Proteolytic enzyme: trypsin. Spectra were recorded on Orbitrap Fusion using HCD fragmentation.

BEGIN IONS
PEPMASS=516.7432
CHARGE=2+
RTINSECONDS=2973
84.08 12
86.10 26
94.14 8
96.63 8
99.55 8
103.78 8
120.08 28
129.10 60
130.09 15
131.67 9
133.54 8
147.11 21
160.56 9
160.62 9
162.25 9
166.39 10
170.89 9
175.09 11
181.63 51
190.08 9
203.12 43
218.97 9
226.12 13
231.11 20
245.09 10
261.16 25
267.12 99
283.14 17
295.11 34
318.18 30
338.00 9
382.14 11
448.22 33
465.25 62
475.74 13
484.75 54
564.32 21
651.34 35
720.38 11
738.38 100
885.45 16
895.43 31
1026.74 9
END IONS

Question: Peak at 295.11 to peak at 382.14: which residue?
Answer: A gap of 87.03 fits serine (S), residue mass 87.03.

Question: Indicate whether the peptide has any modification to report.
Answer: Yes, it is modified: oxidation on M1.

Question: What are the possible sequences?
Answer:
1. M(+15.99)FSSVFGNK (confidence 0.99)

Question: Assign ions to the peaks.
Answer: 147.11 = y1+ | 261.16 = y2+ | 318.18 = y3+ | 465.25 = y4+ | 564.32 = y5+ | 651.34 = y6+ | 738.38 = y7+ | 885.45 = y8+ | 295.11 = b2+ | 382.14 = b3+ | 129.10 = y1-H2O+ | 130.09 = y1-NH3+ | 448.22 = y4-NH3+ | 720.38 = y7-H2O+ | 231.11 = b2-CH4SO+ | 267.12 = a2+ | 484.75 = precursor-CH4SO++ | 84.08 = imm K-NH3 | 120.08 = imm F